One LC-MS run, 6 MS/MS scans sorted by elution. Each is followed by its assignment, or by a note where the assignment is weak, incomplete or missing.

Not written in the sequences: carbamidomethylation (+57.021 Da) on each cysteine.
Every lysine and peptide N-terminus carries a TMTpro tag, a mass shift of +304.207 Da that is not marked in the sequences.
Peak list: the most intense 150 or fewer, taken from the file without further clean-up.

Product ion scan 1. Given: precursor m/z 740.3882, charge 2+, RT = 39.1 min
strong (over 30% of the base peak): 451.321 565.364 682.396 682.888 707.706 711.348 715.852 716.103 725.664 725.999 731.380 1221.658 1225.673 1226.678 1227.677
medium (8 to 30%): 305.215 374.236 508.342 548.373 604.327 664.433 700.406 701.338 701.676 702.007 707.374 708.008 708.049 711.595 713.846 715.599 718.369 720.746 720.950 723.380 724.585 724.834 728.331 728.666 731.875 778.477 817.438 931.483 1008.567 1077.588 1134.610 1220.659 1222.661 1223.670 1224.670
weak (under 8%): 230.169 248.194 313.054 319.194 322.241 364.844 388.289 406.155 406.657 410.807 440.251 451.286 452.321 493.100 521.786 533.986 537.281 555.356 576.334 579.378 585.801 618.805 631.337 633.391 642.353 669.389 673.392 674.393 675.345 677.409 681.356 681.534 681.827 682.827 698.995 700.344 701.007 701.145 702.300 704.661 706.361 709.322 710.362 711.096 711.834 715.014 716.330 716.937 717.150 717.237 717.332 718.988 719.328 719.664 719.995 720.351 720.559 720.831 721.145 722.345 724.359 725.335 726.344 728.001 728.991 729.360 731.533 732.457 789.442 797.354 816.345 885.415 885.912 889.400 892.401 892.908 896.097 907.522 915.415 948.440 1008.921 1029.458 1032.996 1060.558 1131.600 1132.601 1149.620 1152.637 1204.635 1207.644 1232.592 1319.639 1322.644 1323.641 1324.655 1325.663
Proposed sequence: S(+79.97)TENVNK
Conf.: confident, 99%
Precursor mass error: -0.6 ppm
Precursor neutral mass: 1478.762 Da
Peak assignments:
m/z 451.321: y(1)
m/z 565.364: y(2)
m/z 664.433: y(3)
m/z 778.477: y(4)
m/z 907.522: y(5)
m/z 1008.567: y(6)
m/z 702.300: b(3)
m/z 816.345: b(4)
m/z 915.415: b(5)
m/z 1029.458: b(6)
m/z 604.327: b(3)-H3PO4
m/z 718.369: b(4)-H3PO4
m/z 817.438: b(5)-H3PO4
m/z 931.483: b(6)-H3PO4
m/z 731.380: parent-H2O++
m/z 305.215: whole tag
m/z 452.321: y(1) iso1
m/z 731.875: parent-H2O++ iso1

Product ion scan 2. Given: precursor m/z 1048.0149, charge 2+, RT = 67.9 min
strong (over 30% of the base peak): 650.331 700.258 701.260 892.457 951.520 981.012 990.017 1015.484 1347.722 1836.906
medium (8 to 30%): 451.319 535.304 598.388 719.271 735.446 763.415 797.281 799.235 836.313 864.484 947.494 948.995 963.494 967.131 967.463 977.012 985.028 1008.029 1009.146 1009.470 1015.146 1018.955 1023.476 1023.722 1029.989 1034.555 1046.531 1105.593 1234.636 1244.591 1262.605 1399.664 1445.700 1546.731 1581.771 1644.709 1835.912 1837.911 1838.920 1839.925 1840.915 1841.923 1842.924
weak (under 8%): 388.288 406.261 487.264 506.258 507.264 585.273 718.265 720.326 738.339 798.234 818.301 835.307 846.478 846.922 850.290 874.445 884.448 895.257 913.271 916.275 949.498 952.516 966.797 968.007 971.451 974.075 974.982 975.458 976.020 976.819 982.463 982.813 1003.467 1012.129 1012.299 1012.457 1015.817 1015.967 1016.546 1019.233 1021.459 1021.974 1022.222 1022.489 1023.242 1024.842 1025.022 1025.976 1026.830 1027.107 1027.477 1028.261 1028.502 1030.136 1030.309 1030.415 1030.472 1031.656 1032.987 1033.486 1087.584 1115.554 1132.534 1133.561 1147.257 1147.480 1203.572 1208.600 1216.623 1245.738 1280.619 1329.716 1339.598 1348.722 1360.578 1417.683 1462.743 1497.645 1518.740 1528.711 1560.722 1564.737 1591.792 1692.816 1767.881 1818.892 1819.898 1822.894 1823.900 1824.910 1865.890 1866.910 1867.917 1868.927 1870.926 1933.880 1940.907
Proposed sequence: TEDLEAT(+79.97)SEHFK
Conf.: fairly confident, 90%
Runners-up: TEDLEATS(+79.97)EHFK, doubtful, 5%
The doubt is over which residue is modified.
Precursor mass error: -0.7 ppm
Precursor neutral mass: 2094.015 Da
Peak assignments under the best match:
m/z 451.319: y(1)
m/z 598.388: y(2)
m/z 735.446: y(3)
m/z 864.484: y(4)
m/z 951.520: y(5)
m/z 1132.534: y(6)
m/z 1203.572: y(7)
m/z 1445.700: y(9)
m/z 1560.722: y(10)
m/z 406.261: b(1)
m/z 535.304: b(2)
m/z 650.331: b(3)
m/z 763.415: b(4)
m/z 892.457: b(5)
m/z 963.494: b(6)
m/z 1360.578: b(9)
m/z 1497.645: b(10)
m/z 1644.709: b(11)
m/z 846.478: y(4)-H2O
m/z 1034.555: y(6)-H3PO4
m/z 1105.593: y(7)-H3PO4
m/z 1234.636: y(8)-H3PO4
m/z 1347.722: y(9)-H3PO4
m/z 1462.743: y(10)-H3PO4
m/z 1591.792: y(11)-H3PO4
m/z 874.445: b(5)-H2O
m/z 1133.561: b(8)-H3PO4
m/z 1262.605: b(9)-H3PO4
m/z 1399.664: b(10)-H3PO4
m/z 1546.731: b(11)-H3PO4
m/z 952.516: y(5) iso1
m/z 1348.722: y(9)-H3PO4 iso1

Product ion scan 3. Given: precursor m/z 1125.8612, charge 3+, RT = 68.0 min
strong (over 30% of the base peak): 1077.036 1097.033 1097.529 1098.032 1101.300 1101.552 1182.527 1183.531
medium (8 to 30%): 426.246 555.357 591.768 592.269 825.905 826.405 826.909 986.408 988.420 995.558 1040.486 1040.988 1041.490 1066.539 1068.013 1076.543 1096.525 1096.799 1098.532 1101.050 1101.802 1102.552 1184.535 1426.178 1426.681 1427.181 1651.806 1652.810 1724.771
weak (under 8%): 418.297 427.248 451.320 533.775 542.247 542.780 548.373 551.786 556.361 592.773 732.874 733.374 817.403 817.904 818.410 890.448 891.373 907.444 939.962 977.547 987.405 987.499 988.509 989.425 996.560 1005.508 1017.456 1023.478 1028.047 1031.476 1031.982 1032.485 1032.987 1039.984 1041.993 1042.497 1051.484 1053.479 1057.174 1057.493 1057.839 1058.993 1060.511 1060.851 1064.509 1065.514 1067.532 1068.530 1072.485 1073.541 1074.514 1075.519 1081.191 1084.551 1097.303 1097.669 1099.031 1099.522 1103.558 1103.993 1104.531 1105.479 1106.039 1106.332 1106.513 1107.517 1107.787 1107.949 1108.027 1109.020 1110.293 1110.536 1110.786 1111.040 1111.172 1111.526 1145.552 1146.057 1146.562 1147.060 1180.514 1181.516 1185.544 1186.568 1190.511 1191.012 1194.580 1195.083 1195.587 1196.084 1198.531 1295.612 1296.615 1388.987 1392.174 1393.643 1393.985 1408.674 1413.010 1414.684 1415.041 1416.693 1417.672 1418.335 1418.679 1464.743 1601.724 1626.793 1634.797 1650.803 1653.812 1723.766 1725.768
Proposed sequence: IHPQSQPQEDTSPESDIPPPPNSS(+79.97)PPGR
Conf.: fairly confident, 85%
Precursor mass error: -3.6 ppm
Precursor neutral mass: 3374.562 Da
Peak assignments:
m/z 426.246: y(4)
m/z 891.373: y(8)
m/z 988.420: y(9)
m/z 1182.527: y(11)
m/z 591.768: y(11)++
m/z 1295.612: y(12)
m/z 1723.766: y(16)
m/z 1191.012: y(22)++
m/z 418.297: b(1)
m/z 555.357: b(2)
m/z 995.558: b(6)
m/z 1464.743: b(10)
m/z 732.874: b(10)++
m/z 939.962: b(14)++
m/z 1040.988: b(16)++
m/z 1146.057: b(18)++
m/z 1194.580: b(19)++
m/z 1392.174: b(23)++
m/z 890.448: y(9)-H3PO4
m/z 987.499: y(10)-H3PO4
m/z 1084.551: y(11)-H3PO4
m/z 542.780: y(11)-H3PO4++
m/z 907.444: y(18)-H3PO4++
m/z 977.547: b(6)-H2O
m/z 1634.797: b(12)-H2O
m/z 817.904: b(12)-H2O++
m/z 1031.982: b(16)-H2O++
m/z 1426.681: b(24)-H3PO4++
m/z 542.247: PESDI internal
m/z 427.248: y(4) iso1
m/z 556.361: b(2) iso1
m/z 592.269: y(11)++ iso1
m/z 592.773: y(11)++ iso2
m/z 733.374: b(10)++ iso1
m/z 818.410: b(12)-H2O++ iso1
m/z 988.509: y(10)-H3PO4 iso1
m/z 989.425: y(9) iso1
m/z 996.560: b(6) iso1
m/z 1032.485: b(16)-H2O++ iso1
m/z 1032.987: b(16)-H2O++ iso2
m/z 1041.490: b(16)++ iso1
m/z 1041.993: b(16)++ iso2
m/z 1042.497: b(16)++ iso3
m/z 1146.562: b(18)++ iso1
m/z 1147.060: b(18)++ iso2
m/z 1183.531: y(11) iso1
m/z 1184.535: y(11) iso2
m/z 1185.544: y(11) iso3
m/z 1195.083: b(19)++ iso1
m/z 1195.587: b(19)++ iso2
m/z 1196.084: b(19)++ iso3
m/z 1296.615: y(12) iso1
m/z 1427.181: b(24)-H3PO4++ iso1
m/z 1724.771: y(16) iso1
m/z 1725.768: y(16) iso2

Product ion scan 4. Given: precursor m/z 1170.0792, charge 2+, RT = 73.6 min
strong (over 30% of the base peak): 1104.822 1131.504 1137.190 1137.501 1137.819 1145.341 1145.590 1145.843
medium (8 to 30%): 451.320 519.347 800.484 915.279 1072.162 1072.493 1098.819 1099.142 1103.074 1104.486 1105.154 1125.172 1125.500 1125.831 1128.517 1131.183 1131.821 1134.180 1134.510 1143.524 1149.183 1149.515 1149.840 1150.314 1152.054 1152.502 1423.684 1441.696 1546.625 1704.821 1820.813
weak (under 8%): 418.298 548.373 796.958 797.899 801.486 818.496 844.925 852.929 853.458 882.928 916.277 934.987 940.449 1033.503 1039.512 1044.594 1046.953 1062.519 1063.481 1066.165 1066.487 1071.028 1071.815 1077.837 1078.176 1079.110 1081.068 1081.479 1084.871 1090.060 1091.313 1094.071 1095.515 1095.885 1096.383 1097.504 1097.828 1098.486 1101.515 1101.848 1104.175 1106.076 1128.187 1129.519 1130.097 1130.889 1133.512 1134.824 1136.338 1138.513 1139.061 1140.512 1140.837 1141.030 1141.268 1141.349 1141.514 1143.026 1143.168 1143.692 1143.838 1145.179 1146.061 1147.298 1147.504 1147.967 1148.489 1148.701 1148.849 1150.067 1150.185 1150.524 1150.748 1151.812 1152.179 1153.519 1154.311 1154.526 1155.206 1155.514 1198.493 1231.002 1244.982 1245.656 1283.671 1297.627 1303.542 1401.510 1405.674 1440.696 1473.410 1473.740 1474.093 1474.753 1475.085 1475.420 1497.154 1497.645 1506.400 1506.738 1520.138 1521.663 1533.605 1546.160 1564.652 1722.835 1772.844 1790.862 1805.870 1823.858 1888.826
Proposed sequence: LTPTTPES(+79.97)SSTGTEDK
Conf.: doubtful, 35%
Runners-up: LTPTTPESS(+79.97)STGTEDK, doubtful, 20%; LTPTTPESSS(+79.97)TGTEDK, doubtful, 10%; LTPTT(+79.97)PESSSTGTEDK, doubtful, 10%
The doubt is over which residue is modified.
Precursor neutral mass: 2338.144 Da
Peak assignments under the best match:
m/z 451.320: y(1)
m/z 853.458: y(5)
m/z 1521.663: y(11)
m/z 1820.813: y(14)
m/z 418.298: b(1)
m/z 519.347: b(2)
m/z 818.496: b(5)
m/z 1044.594: b(7)
m/z 1888.826: b(15)
m/z 1423.684: y(11)-H3PO4
m/z 1722.835: y(14)-H3PO4
m/z 800.484: b(5)-H2O
m/z 1790.862: b(15)-H3PO4
m/z 801.486: b(5)-H2O iso1

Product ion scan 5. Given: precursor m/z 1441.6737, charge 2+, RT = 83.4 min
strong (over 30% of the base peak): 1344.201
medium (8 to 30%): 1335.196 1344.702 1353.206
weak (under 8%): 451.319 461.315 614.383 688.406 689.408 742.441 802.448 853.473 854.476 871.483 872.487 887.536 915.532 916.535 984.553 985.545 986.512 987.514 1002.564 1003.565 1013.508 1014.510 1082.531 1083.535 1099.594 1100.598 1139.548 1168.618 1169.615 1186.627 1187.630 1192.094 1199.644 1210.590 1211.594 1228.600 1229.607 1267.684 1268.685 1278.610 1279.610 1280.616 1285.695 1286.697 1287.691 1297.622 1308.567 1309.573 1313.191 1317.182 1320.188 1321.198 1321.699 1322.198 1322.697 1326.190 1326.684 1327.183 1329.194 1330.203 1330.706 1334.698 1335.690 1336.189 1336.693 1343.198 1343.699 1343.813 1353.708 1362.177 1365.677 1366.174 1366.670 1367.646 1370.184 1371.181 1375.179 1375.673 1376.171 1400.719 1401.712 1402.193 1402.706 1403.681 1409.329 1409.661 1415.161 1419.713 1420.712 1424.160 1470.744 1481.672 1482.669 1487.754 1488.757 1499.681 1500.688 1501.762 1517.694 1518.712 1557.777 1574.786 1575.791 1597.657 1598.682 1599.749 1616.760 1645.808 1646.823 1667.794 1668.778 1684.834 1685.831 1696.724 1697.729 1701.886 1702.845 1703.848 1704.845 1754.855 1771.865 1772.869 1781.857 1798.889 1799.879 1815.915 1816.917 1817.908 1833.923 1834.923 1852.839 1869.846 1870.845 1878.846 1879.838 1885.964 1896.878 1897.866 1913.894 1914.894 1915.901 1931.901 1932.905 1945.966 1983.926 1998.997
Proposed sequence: RTGS(+79.97)NIS(+79.97)GASSDVSLDEQYK
Conf.: doubtful, 30%
Runners-up: RT(+79.97)GSNIS(+79.97)GASSDVSLDEQYK, doubtful, 10%; RT(+79.97)GS(+79.97)NISGASSDVSLDEQYK, doubtful, 10%
The doubt is over which residue is modified.
Precursor neutral mass: 2881.333 Da
Peak assignments under the best match:
m/z 451.319: y(1)
m/z 614.383: y(2)
m/z 742.441: y(3)
m/z 871.483: y(4)
m/z 986.512: y(5)
m/z 1099.594: y(6)
m/z 1186.627: y(7)
m/z 1285.695: y(8)
m/z 1400.719: y(9)
m/z 1487.754: y(10)
m/z 1574.786: y(11)
m/z 1645.808: y(12)
m/z 1702.845: y(13)
m/z 1869.846: y(14)
m/z 461.315: b(1)
m/z 1013.508: b(6)
m/z 1308.567: b(9)
m/z 1597.657: b(12)
m/z 1696.724: b(13)
m/z 1896.878: b(15)
m/z 853.473: y(4)-H2O
m/z 1168.618: y(7)-H2O
m/z 1267.684: y(8)-H2O
m/z 1268.685: y(8)-NH3
m/z 1470.744: y(10)-NH3
m/z 1557.777: y(11)-NH3
m/z 1684.834: y(13)-H2O
m/z 1685.831: y(13)-NH3
m/z 1771.865: y(14)-H3PO4
m/z 1852.839: y(14)-NH3
m/z 1998.997: y(16)-H3PO4
m/z 688.406: b(4)-H3PO4
m/z 802.448: b(5)-H3PO4
m/z 915.532: b(6)-H3PO4
m/z 1082.531: b(7)-H3PO4
m/z 1139.548: b(8)-H3PO4
m/z 1210.590: b(9)-H3PO4
m/z 1297.622: b(10)-H3PO4
m/z 1499.681: b(12)-H3PO4
m/z 1798.889: b(15)-H3PO4
m/z 1878.846: b(15)-H2O
m/z 1879.838: b(15)-NH3
m/z 1913.894: b(16)-H3PO4
m/z 689.408: b(4)-H3PO4 iso1
m/z 854.476: y(4)-H2O iso1
m/z 872.487: y(4) iso1
m/z 916.535: b(6)-H3PO4 iso1
m/z 987.514: y(5) iso1
m/z 1014.510: b(6) iso1
m/z 1083.535: b(7)-H3PO4 iso1
m/z 1100.598: y(6) iso1
m/z 1169.615: y(7)-H2O iso1
m/z 1187.630: y(7) iso1
m/z 1211.594: b(9)-H3PO4 iso1
m/z 1286.697: y(8) iso1
m/z 1287.691: y(8) iso2
m/z 1309.573: b(9) iso1
m/z 1488.757: y(10) iso1
m/z 1500.688: b(12)-H3PO4 iso1
m/z 1575.791: y(11) iso1
m/z 1646.823: y(12) iso1
m/z 1697.729: b(13) iso1
m/z 1703.848: y(13) iso1
m/z 1704.845: y(13) iso2
m/z 1772.869: y(14)-H3PO4 iso1
m/z 1799.879: b(15)-H3PO4 iso1
m/z 1870.845: y(14) iso1
m/z 1897.866: b(15) iso1
m/z 1914.894: b(16)-H3PO4 iso1
m/z 1915.901: b(16)-H3PO4 iso2

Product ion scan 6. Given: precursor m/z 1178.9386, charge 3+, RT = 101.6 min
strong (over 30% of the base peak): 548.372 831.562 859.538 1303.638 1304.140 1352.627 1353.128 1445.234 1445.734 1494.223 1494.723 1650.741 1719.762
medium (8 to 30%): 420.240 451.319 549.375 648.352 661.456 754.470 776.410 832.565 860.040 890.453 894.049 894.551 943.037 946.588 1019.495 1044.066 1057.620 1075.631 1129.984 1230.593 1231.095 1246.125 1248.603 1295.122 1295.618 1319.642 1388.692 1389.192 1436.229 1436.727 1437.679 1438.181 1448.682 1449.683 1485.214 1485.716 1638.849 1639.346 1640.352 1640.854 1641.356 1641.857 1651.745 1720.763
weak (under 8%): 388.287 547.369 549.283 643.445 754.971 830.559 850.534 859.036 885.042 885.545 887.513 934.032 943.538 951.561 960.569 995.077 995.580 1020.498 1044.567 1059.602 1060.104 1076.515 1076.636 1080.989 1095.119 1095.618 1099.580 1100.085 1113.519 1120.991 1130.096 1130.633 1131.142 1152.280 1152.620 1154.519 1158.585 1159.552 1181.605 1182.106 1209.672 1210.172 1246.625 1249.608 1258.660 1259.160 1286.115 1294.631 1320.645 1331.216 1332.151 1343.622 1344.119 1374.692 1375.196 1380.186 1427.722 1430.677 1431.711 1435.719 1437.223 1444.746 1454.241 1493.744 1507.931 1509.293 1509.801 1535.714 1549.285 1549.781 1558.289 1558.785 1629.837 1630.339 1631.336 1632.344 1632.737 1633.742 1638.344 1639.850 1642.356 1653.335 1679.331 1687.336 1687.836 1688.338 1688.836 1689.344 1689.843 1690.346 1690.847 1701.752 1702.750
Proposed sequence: DEVQNEGTAAESDS(+79.97)PLKEDGLLPK
Conf.: confident, 99%
Precursor mass error: -0.6 ppm
Precursor neutral mass: 3533.794 Da
Peak assignments:
m/z 451.319: y(1)
m/z 548.372: y(2)
m/z 661.456: y(3)
m/z 831.562: y(5)
m/z 946.588: y(6)
m/z 1075.631: y(7)
m/z 1507.931: y(8)
m/z 754.470: y(8)++
m/z 859.538: y(10)++
m/z 943.037: y(11)++
m/z 1044.066: y(13)++
m/z 1258.660: y(18)++
m/z 1558.289: y(23)++
m/z 420.240: b(1)
m/z 549.283: b(2)
m/z 648.352: b(3)
m/z 776.410: b(4)
m/z 890.453: b(5)
m/z 1019.495: b(6)
m/z 1076.515: b(7)
m/z 1248.603: b(9)
m/z 1319.642: b(10)
m/z 1448.682: b(11)
m/z 1535.714: b(12)
m/z 1650.741: b(13)
m/z 1230.593: b(17)++
m/z 1295.122: b(18)++
m/z 1352.627: b(19)++
m/z 1437.679: b(21)++
m/z 1494.223: b(22)++
m/z 643.445: y(3)-H2O
m/z 1057.620: y(7)-H2O
m/z 850.534: y(10)-H2O++
m/z 894.049: y(11)-H3PO4++
m/z 934.032: y(11)-H2O++
m/z 951.561: y(12)-H3PO4++
m/z 995.077: y(13)-H3PO4++
m/z 1059.602: y(14)-H3PO4++
m/z 1099.580: y(14)-H2O++
m/z 1095.119: y(15)-H3PO4++
m/z 1130.633: y(16)-H3PO4++
m/z 1209.672: y(18)-H3PO4++
m/z 1331.216: y(20)-H3PO4++
m/z 1435.719: y(21)-NH3++
m/z 1509.293: y(23)-H3PO4++
m/z 1549.285: y(23)-H2O++
m/z 1159.552: b(8)-H2O
m/z 1430.677: b(11)-H2O
m/z 1632.737: b(13)-H2O
m/z 1719.762: b(14)-H3PO4
m/z 1181.605: b(17)-H3PO4++
m/z 1246.125: b(18)-H3PO4++
m/z 1286.115: b(18)-H2O++
m/z 1303.638: b(19)-H3PO4++
m/z 1343.622: b(19)-H2O++
m/z 1332.151: b(20)-H3PO4++
m/z 1388.692: b(21)-H3PO4++
m/z 1445.234: b(22)-H3PO4++
m/z 1485.214: b(22)-H2O++
m/z 887.513: PLKED internal
m/z 549.375: y(2) iso1
m/z 754.971: y(8)++ iso1
m/z 832.565: y(5) iso1
m/z 860.040: y(10)++ iso1
m/z 894.551: y(11)-H3PO4++ iso1
m/z 943.538: y(11)++ iso1
m/z 995.580: y(13)-H3PO4++ iso1
m/z 1020.498: b(6) iso1
m/z 1044.567: y(13)++ iso1
m/z 1060.104: y(14)-H3PO4++ iso1
m/z 1076.636: y(7) iso1
m/z 1095.618: y(15)-H3PO4++ iso1
m/z 1100.085: y(14)-H2O++ iso1
m/z 1131.142: y(16)-H3PO4++ iso1
m/z 1182.106: b(17)-H3PO4++ iso1
m/z 1210.172: y(18)-H3PO4++ iso1
m/z 1231.095: b(17)++ iso1
m/z 1246.625: b(18)-H3PO4++ iso1
m/z 1249.608: b(9) iso1
m/z 1259.160: y(18)++ iso1
m/z 1295.618: b(18)++ iso1
m/z 1304.140: b(19)-H3PO4++ iso1
m/z 1320.645: b(10) iso1
m/z 1344.119: b(19)-H2O++ iso1
m/z 1353.128: b(19)++ iso1
m/z 1389.192: b(21)-H3PO4++ iso1
m/z 1436.229: y(21)-NH3++ iso1
m/z 1436.727: y(21)-NH3++ iso2
m/z 1437.223: y(21)-NH3++ iso3
m/z 1438.181: b(21)++ iso1
m/z 1445.734: b(22)-H3PO4++ iso1
m/z 1449.683: b(11) iso1
m/z 1485.716: b(22)-H2O++ iso1
m/z 1494.723: b(22)++ iso1
m/z 1509.801: y(23)-H3PO4++ iso1
m/z 1549.781: y(23)-H2O++ iso1
m/z 1558.785: y(23)++ iso1
m/z 1633.742: b(13)-H2O iso1
m/z 1651.745: b(13) iso1
m/z 1720.763: b(14)-H3PO4 iso1

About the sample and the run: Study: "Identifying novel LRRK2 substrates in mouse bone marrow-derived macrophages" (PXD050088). The sample under study is from Mus musculus. Cells lysed in urea buffer, reduced, alkylated, digested with LysC and trypsin, TMTpro 16-plex labelled and pooled. Phosphopeptides enriched by sequential metal oxide affinity chromatography (SMOAC), basic reversed-phase fractionated, analysed on an Orbitrap Eclipse with HCD MS2 or SPS MS3. Recorded for this sample: material: bone marrow-derived macrophages. Cleaved with trypsin. For these measurements the instrument was Orbitrap Eclipse and fragmentation was done by CID.